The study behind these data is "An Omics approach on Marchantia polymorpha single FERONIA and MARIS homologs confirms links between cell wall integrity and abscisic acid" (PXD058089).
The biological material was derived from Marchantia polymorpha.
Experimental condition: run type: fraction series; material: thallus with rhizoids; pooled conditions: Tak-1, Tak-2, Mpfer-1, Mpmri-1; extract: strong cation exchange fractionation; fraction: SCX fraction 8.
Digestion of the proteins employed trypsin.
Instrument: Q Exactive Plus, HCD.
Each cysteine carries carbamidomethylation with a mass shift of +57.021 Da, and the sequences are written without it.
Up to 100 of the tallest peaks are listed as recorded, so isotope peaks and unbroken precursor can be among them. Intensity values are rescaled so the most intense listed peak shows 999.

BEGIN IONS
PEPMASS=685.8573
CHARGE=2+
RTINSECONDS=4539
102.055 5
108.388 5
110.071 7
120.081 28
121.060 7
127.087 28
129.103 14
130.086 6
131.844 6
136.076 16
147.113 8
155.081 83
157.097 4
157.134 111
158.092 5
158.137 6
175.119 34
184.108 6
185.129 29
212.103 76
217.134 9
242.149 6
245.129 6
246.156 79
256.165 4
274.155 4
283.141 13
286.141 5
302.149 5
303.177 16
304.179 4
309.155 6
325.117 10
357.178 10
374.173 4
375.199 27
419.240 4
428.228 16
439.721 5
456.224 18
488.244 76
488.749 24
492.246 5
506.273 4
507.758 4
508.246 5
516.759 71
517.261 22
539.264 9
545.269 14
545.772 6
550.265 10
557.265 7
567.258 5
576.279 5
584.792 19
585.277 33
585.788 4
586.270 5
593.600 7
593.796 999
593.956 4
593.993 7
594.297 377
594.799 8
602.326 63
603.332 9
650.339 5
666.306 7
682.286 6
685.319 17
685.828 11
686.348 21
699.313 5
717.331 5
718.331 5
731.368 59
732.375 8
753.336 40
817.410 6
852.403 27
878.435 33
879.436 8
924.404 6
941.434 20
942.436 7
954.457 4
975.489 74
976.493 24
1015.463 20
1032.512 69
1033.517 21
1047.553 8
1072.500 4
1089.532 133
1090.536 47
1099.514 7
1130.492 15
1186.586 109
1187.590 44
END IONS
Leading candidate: AIPGGPFENLEAR (prob. 99%)
Mods: none | Theoretical neutral mass: 1369.6990 Da | Bond coverage: 11 of 12 | Precursor neutral mass: 1369.700 Da | Residues whose order the peaks leave open: N9-L10
Fragment assignments:
m/z 593.80: y11(2+)
m/z 594.30: y11(2+) isotope
m/z 1089.53: y10
m/z 157.13: a2
m/z 1186.59: y11
m/z 155.08: int. PG
m/z 246.16: y2
m/z 488.24: y8(2+)
m/z 212.10: int. PGG
m/z 975.49: y8
m/z 516.76: y9(2+)
m/z 1032.51: y9
m/z 602.33: y5
m/z 731.37: y6
m/z 1090.54: y10 isotope
m/z 1187.59: y11 isotope
m/z 175.12: y1
m/z 878.44: y7
m/z 585.28: y11-NH3(2+)
m/z 185.13: b2
m/z 120.08: F immonium
m/z 127.09: int. PG-CO
m/z 375.20: y3
m/z 488.75: y8(2+) isotope
m/z 976.49: y8 isotope
m/z 517.26: y9(2+) isotope
m/z 1033.52: y9 isotope
m/z 584.79: y11-H2O(2+)
m/z 456.22: int. PGGPF
m/z 545.27: y10(2+)
m/z 357.18: int. ENL
m/z 603.33: y5 isotope
m/z 217.13: int. PF-CO
m/z 879.44: y7 isotope
m/z 732.38: y6 isotope
m/z 594.80: y11(2+) 2nd isotope
m/z 545.77: y10(2+) isotope
m/z 245.13: int. PF
m/z 309.16: int. PGGP
m/z 158.14: a2 isotope
m/z 650.34: y12(2+)
m/z 508.25: y9-NH3(2+)
m/z 102.06: E immonium
m/z 158.09: y1-NH3
m/z 439.72: y7(2+)
m/z 302.15: int. GPF
m/z 374.17: int. PFE
m/z 1072.50: y10-NH3
m/z 507.76: y9-H2O(2+)